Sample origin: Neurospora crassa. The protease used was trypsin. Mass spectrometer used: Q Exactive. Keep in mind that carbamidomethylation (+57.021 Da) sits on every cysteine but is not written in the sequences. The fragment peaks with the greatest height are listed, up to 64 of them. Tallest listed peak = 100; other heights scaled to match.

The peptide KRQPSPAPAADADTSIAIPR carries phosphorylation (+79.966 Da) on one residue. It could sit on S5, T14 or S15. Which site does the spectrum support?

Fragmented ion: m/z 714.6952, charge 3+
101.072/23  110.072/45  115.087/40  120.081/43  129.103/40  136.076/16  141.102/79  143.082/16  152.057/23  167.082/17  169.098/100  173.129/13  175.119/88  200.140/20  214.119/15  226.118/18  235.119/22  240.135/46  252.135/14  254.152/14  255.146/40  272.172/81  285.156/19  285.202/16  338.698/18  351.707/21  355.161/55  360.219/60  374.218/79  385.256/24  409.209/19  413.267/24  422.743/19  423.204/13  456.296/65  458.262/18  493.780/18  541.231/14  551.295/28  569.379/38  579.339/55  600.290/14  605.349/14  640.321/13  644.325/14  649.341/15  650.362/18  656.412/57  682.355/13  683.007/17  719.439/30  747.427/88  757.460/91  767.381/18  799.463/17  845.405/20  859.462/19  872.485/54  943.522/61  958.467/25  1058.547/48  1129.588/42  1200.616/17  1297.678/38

Evidence: y7 at 757.460, y8 at 872.485 and y9 at 943.522. Fits S5. Does not fit T14. The site that agrees with y6 at 656.412, y7 at 757.460 and y9 at 943.522 is S5 and not S15. The answer is S5, corresponding to KRQPS[Phospho]PAPAADADTSIAIPR.

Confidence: 99%
Annotated peaks: 169.10 [int. PA]; 757.46 [y7]; 747.43 [b7-H3PO4]; 175.12 [y1]; 272.17 [y2]; 374.22 [b7-H3PO4²⁺]; 141.10 [int. PA-CO]; 456.30 [y4]; 943.52 [y9]; 656.41 [y6]; 579.34 [b5-H3PO4]; 355.16 [int. PAAD]; 872.49 [y8]; 1058.55 [y10]; 240.14 [int. APA]; 1129.59 [y11]; 115.09 [int. AA-CO]; 255.15 [y2-NH3]; 1297.68 [y13]; 569.38 [y5]; 551.30 [b11-H3PO4²⁺]; 385.26 [y3]; 413.27 [b3]; 101.07 [imm. Q]; 845.41 [b7]; 422.74 [b8-H3PO4²⁺]; 226.12 [int. QP]; 493.78 [b10-H3PO4²⁺]; 338.70 [b6-H3PO4²⁺]; 458.26 [b9-H3PO4²⁺]; 1200.62 [y12]; 143.08 [int. AA]; 285.20 [b2]; 649.34 [y13²⁺]; 644.33 [b13-H3PO4²⁺]; 600.29 [b11²⁺]; 423.20 [b7²⁺]